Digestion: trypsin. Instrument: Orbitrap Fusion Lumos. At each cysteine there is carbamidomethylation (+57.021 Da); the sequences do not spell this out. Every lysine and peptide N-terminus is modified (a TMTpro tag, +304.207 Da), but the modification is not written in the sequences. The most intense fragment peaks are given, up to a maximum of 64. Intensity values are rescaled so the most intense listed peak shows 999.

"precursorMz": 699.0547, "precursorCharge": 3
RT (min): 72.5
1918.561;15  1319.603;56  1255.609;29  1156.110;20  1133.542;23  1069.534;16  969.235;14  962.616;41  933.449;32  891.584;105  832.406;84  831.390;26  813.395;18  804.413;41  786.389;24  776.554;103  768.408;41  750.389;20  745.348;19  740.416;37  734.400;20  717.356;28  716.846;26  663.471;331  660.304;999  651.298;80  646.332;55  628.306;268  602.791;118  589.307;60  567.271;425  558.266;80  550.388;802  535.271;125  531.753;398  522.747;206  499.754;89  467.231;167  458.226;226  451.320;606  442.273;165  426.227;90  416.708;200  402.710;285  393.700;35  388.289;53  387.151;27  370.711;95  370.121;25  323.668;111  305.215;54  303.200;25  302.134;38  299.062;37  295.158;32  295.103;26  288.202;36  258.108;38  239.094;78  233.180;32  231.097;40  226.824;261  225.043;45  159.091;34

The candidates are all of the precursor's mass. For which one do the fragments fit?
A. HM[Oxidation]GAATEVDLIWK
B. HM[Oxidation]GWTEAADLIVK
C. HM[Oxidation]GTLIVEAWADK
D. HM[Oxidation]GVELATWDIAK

The answer is HM[Oxidation]GWTEAADLIVK, option B. How many b and y ions does each candidate match? 7 for A, 22 for B, 6 for C and 6 for D.

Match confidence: 99%
Fragment matches:
| m/z | ion |
|---|---|
| 159.091 | immonium W |
| 231.097 | internal-TE |
| 258.108 | internal-AAD |
| 295.158 | b(2)(2+) |
| 302.134 | internal-TEA |
| 305.215 | whole tag |
| 323.668 | b(3)(2+) |
| 387.151 | internal-EAAD |
| 416.708 | b(4)(2+) |
| 442.273 | b(1) |
| 451.320 | y(1) |
| 458.226 | b(5)-18(2+) |
| 467.231 | b(5)(2+) |
| 522.747 | b(6)-18(2+) |
| 531.753 | b(6)(2+) |
| 550.388 | y(2) |
| 558.266 | b(7)-18(2+) |
| 567.271 | b(7)(2+) |
| 589.307 | b(2) |
| 602.791 | b(8)(2+) |
| 646.332 | b(3) |
| 651.298 | b(9)-18(2+) |
| 660.304 | b(9)(2+) |
| 663.471 | y(3) |
| 716.846 | b(10)(2+) |
| 768.408 | b(4)-64 |
| 776.554 | y(4) |
| 804.413 | a(4) |
| 832.406 | b(4) |
| 891.584 | y(5) |
| 933.449 | b(5) |
| 962.616 | y(6) |
| 1069.534 | b(7)-64 |
| 1133.542 | b(7) |
| 1255.609 | b(9)-64 |
| 1319.603 | b(9) |